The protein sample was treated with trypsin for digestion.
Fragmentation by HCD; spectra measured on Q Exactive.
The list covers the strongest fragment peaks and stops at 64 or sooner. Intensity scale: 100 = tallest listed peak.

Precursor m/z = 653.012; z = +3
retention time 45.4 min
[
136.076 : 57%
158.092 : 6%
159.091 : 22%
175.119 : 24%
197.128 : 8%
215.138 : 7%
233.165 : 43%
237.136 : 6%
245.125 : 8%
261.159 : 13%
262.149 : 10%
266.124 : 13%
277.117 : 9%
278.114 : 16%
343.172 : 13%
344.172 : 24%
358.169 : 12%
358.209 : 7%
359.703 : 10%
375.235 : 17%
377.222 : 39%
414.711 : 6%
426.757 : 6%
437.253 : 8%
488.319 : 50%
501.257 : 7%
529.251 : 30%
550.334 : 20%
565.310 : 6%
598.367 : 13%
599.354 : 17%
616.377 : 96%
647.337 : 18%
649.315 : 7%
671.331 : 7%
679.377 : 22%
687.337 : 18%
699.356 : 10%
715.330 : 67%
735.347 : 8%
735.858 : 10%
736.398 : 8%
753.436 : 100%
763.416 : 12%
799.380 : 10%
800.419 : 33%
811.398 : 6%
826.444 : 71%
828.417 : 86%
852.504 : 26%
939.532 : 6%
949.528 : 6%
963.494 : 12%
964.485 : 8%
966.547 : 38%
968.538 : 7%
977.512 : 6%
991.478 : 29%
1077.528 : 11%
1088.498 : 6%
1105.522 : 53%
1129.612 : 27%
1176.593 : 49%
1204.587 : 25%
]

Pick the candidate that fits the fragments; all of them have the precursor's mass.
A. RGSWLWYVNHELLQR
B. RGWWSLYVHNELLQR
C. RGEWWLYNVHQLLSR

Choose C, RGEWWLYNVHQLLSR.

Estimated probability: 99%
Peak annotations:
| m/z | ion |
|---|---|
| 136.076 | imm Y |
| 158.092 | y1-NH3 |
| 159.091 | imm W |
| 175.119 | y1 |
| 237.136 | VH internal |
| 245.125 | y2-NH3 |
| 262.149 | y2 |
| 266.124 | HQ internal |
| 278.114 | YN internal |
| 343.172 | b3 |
| 358.169 | b5++ |
| 358.209 | y3-NH3 |
| 375.235 | y3 |
| 377.222 | y6++ |
| 414.711 | b6++ |
| 426.757 | y7++ |
| 488.319 | y4 |
| 501.257 | a4 |
| 529.251 | b4 |
| 565.310 | y9++ |
| 598.367 | y5-H2O |
| 599.354 | y5-NH3 |
| 616.377 | y5 |
| 647.337 | precursor-NH3+++ |
| 649.315 | WWLY internal |
| 671.331 | b10++ |
| 687.337 | a5 |
| 715.330 | b5 |
| 753.436 | y6 |
| 800.419 | a6 |
| 828.417 | b6 |
| 852.504 | y7 |
| 949.528 | y8-NH3 |
| 966.547 | y8 |
| 991.478 | b7 |
| 1077.528 | a8 |
| 1088.498 | b8-NH3 |
| 1105.522 | b8 |
| 1129.612 | y9 |
| 1176.593 | a9 |
| 1204.587 | b9 |